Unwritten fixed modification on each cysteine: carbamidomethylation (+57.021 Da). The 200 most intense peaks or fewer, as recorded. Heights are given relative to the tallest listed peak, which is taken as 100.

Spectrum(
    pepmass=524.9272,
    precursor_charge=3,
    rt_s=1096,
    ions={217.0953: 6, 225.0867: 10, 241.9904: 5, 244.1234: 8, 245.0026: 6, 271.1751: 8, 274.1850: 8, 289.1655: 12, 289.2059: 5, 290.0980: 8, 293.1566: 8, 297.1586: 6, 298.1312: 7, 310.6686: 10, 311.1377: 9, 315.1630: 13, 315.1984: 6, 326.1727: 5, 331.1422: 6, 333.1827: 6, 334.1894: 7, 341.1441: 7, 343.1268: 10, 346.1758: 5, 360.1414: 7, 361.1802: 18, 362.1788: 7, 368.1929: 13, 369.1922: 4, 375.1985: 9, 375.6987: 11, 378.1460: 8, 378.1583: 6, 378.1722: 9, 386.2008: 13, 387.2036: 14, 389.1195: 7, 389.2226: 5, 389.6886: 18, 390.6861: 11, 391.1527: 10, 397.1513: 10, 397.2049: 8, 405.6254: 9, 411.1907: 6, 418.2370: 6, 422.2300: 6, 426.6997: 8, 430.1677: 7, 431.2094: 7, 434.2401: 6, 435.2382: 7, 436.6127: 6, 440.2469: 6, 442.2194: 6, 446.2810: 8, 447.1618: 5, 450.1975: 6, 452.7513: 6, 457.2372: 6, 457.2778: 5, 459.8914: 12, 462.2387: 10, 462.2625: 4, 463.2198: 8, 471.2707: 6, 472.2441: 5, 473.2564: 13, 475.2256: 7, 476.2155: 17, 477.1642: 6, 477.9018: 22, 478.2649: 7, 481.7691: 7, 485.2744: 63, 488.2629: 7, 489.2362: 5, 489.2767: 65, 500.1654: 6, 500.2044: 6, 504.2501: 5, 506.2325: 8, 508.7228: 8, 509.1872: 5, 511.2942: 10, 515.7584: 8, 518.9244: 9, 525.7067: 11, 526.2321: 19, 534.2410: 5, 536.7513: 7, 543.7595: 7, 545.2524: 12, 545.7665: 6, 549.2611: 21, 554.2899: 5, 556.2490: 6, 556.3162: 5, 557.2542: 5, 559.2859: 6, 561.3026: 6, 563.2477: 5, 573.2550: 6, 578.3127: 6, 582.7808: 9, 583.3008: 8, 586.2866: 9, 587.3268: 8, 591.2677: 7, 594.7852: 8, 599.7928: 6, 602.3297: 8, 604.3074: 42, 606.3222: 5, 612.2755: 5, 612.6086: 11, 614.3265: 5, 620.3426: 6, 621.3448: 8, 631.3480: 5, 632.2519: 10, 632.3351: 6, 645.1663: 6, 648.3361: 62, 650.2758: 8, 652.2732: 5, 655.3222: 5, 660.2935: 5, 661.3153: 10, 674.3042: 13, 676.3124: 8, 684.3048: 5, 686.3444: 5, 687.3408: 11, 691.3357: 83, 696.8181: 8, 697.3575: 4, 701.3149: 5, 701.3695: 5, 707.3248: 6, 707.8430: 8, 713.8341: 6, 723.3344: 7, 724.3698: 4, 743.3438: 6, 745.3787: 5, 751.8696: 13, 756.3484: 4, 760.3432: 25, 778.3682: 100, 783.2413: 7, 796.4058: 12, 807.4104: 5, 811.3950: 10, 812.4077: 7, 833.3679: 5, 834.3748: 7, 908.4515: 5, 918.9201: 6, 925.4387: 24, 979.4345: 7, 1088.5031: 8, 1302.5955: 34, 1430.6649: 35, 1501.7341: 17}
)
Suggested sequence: AAKDVYFSSDARDK 0.99
Chemical formula: C68H105N19O24
Theoretical neutral mass: 1571.7580 Da
Mass error: +1.1 ppm
Bonds covered: 11 of 13
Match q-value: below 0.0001
Protein: Chaperonin GroEL (groEL, B8H163)
Organism: Caulobacter vibrioides
Measured neutral mass: 1571.760 Da
Residues the ladder does not order: A2-K3, R12-D13
Identified fragments:
* 418.2370 = y3 +RDK
* 489.2767 = y4 +A
* 604.3074 = y5 +D
* 691.3357 = y6 +S
* 346.1758 = y6++
* 778.3682 = y7 +S
* 389.6886 = y7++
* 925.4387 = y8 +F
* 463.2198 = y8++
* 1088.5031 = y9 +Y
* 1302.5955 = y11 +DV
* 1501.7341 = y13 +AK
* 271.1751 = b3 +AAK
* 386.2008 = b4 +D
* 485.2744 = b5 +V
* 648.3361 = b6 +Y
* 713.8341 = b13++
* 471.2707 = y4-H2O
* 472.2441 = y4-NH3
* 586.2866 = y5-H2O
* 674.3042 = y6-NH3
* 707.3248 = y12-NH3++
* 368.1929 = b4-H2O
* 534.2410 = b10-NH3++
* 457.2778 = a5
* 620.3426 = a6
* 518.9244 = precursor-H2O+++
* 290.0980 = internal SSD
* 311.1377 = internal YF

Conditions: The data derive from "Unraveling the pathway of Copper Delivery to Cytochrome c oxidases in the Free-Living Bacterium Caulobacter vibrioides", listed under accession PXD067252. The analysed material came from Caulobacter vibrioides NA1000. The sample: strain: NA1000; material: whole cells. Protease used: trypsin. Note that the instrument was timsTOF Pro.